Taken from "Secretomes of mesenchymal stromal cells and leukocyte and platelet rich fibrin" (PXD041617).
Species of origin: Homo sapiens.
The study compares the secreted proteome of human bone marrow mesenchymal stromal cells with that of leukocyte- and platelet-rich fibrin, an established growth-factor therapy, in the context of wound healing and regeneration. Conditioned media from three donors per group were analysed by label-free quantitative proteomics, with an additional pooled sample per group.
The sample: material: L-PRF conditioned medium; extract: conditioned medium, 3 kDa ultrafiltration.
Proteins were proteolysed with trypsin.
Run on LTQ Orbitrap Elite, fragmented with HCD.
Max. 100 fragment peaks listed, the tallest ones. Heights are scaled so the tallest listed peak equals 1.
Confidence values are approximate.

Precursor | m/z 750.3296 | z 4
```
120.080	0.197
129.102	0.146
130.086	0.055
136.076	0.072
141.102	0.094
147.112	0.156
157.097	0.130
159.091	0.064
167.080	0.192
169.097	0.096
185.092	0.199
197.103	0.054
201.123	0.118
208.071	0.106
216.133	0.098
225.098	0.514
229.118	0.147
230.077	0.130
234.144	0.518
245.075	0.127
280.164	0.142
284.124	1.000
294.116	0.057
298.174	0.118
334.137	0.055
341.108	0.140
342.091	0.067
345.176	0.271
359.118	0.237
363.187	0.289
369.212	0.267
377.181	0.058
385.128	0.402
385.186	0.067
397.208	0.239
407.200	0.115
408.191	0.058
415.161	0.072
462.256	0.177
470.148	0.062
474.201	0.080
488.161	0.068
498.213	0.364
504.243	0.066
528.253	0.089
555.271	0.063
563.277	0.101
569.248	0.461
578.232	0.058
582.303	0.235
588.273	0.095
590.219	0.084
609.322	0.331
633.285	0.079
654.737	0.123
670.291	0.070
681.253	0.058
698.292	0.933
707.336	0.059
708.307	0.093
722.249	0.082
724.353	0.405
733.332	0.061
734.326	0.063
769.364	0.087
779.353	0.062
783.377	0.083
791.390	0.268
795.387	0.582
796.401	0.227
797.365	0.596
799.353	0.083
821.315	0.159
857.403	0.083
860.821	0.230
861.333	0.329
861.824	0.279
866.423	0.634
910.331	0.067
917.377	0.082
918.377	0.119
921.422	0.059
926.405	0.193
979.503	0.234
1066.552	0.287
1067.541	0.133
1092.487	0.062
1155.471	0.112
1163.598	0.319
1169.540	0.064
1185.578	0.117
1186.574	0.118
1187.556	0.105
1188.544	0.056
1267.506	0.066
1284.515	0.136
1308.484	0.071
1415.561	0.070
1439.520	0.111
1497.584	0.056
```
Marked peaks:
mz,ion
147.112,y1
234.144,y2
363.187,y3
462.256,y4
609.322,y5
724.353,y6
795.387,y7
866.423,y8
979.503,y9
1066.552,y10
1163.598,y11
582.303,y11 2+
225.098,b2
385.128,b3
498.213,b4
569.248,b5
698.292,b6
797.365,b7
926.405,b8
1155.471,b10
578.232,b10 2+
1308.484,b11
654.737,b11 2+
1439.520,b12
861.824,b15 2+
129.102,y1-H2O
130.086,y1-NH3
216.133,y2-H2O
345.176,y3-H2O
707.336,y6-NH3
1092.487,y20-H2O 2+
779.353,b7-H2O
197.103,a2
769.364,a7
141.102,internal PA-CO
157.097,internal PS-CO
167.080,internal PS-H2O
169.097,internal PA
185.092,internal PS
201.123,internal SL
229.118,internal EV
230.077,internal ND
280.164,internal LPS-H2O
284.124,internal PAD
298.174,internal LPS
334.137,internal ADF
341.108,internal END-H2O
359.118,internal END
369.212,internal PSLA
397.208,internal PADL
415.161,internal MPAD
474.201,internal C(cam)IAE
120.080,imm F
Peptide call: SHC(cam)IAEVENDEMPADLPSLAADFVESK with an aluminium ion in place of three protons (+23.958 Da); the site is not settled
P(correct): 90%
Alternatives: none in contention
Protein: Albumin (ALB, P02768)
Species: Homo sapiens
Neutral mass: 2997.289 Da